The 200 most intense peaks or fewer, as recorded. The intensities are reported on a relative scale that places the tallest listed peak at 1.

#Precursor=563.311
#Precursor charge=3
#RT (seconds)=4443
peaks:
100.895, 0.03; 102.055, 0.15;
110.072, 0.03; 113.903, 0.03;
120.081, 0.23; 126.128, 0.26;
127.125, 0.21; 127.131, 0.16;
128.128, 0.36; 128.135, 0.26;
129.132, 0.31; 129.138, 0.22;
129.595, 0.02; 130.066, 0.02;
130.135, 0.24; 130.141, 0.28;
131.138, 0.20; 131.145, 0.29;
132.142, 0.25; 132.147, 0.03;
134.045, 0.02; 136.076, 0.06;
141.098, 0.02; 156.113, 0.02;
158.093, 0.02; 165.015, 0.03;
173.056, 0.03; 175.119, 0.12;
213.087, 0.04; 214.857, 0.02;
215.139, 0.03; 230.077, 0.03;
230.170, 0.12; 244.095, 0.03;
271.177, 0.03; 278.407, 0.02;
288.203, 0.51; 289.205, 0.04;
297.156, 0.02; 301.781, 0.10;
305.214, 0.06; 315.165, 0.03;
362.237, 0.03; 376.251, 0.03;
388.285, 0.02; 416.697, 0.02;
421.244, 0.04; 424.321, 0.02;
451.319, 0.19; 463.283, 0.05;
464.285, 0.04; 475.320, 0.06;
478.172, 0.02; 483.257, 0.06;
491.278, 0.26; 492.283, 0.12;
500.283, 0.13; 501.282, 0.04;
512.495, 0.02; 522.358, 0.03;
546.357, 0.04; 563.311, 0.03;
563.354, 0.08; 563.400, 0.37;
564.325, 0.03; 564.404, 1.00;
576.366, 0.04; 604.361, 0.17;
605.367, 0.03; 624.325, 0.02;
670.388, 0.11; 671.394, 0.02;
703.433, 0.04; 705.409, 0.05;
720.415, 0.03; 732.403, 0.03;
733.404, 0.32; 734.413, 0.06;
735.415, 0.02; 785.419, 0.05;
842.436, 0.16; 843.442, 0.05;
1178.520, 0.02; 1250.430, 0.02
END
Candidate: (tmtpro)-GEIEIGDGLPDIR
Match probability: 99%
Other candidates: nothing close
Chemical formula: C67[13C]7H123N17[15N]2O25
Monoisotopic mass: 1686.9113 Da
Bond coverage: 10 of 12
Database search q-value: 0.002
Annotation: {"175.12": "y1", "288.20": "y2", "500.28": "y4", "670.39": "y6", "785.42": "y7", "842.44": "y8", "362.24": "b1", "491.28": "b2", "604.36": "b3", "733.40": "b4", "158.09": "y1-NH3", "271.18": "y2-NH3", "483.26": "y4-NH3", "463.28": "a2", "576.37": "a3", "705.41": "a4", "563.31": "parent 3+", "173.06": "int(GD)", "213.09": "int(PD)", "230.08": "int(GDG)", "102.06": "immonium E", "305.21": "tag ion", "126.13": "reporter ion", "127.13": "reporter ion", "127.13": "reporter ion", "128.13": "reporter ion", "128.14": "reporter ion", "129.13": "reporter ion", "129.14": "reporter ion", "130.14": "reporter ion", "130.14": "reporter ion", "131.14": "reporter ion", "131.15": "reporter ion", "132.14": "reporter ion", "132.15": "reporter ion", "289.21": "y2 M+1", "492.28": "b2 M+1", "501.28": "y4 M+1", "605.37": "b3 M+1", "671.39": "y6 M+1", "734.41": "b4 M+1", "735.42": "b4 M+2", "843.44": "y8 M+1"}

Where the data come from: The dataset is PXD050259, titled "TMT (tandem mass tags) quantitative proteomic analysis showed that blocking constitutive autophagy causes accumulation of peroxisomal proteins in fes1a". Sample species: Arabidopsis thaliana. Sample details: material: seedlings; medium: MS solid medium. The proteins were cleaved with trypsin. Data were collected with HCD fragmentation on Q Exactive HF.